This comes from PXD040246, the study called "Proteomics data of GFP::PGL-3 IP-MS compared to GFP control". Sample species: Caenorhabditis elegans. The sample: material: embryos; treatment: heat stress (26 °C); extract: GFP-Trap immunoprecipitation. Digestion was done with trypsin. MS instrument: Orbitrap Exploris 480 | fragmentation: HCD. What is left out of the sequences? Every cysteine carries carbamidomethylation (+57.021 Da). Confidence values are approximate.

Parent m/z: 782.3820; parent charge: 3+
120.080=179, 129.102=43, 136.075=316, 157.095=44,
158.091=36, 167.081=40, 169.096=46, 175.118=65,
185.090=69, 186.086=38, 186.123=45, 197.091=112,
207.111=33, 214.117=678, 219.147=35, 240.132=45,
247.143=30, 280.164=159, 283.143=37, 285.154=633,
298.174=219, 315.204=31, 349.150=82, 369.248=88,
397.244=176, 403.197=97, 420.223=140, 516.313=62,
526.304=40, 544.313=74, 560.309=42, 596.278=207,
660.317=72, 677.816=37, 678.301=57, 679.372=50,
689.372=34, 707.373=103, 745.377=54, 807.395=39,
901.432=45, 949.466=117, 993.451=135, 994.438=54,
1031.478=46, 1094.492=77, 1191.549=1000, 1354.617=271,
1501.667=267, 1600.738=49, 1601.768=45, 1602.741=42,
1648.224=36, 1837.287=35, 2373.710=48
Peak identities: 175.12 y1 +R | 660.32 y5 | 807.40 y6 +F | 993.45 y8 +GE | 1094.49 y9 +T | 1191.55 y10 +P | 596.28 y10++ | 1354.62 y11 +Y | 677.82 y11++ | 1501.67 y12 +F | 1600.74 y13 +V | 949.47 y16++ +PSL | 214.12 b2 +VN | 285.15 b3 +A | 745.38 b7 | 158.09 y1-NH3 | 197.09 b2-NH3 | 186.12 a2 | 157.10 internal-PS-CO | 167.08 internal-PS-H2O | 185.09 internal-PS | 186.09 internal-NA | 219.15 internal-VF-CO | 247.14 internal-VF | 280.16 internal-PSL-H2O | 298.17 internal-PSL | 349.15 internal-NAY | 397.24 internal-PSLV | 544.31 internal-PSLVF | 707.37 internal-PSLVFY | 120.08 imm(F) | 136.08 imm(Y)
Match: VNAYPSLVFYPTGEFYQGHR (almost certain)
Modified residues: none | Chemical formula: C111H153N27O30 | Theoretical neutral mass: 2344.1277 Da | Bond coverage: 12 of 19 | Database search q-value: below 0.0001 | Protein: DnaJ homolog subfamily C member 10 (dnj-27, Q9XWE1) | Protein's organism: Caenorhabditis elegans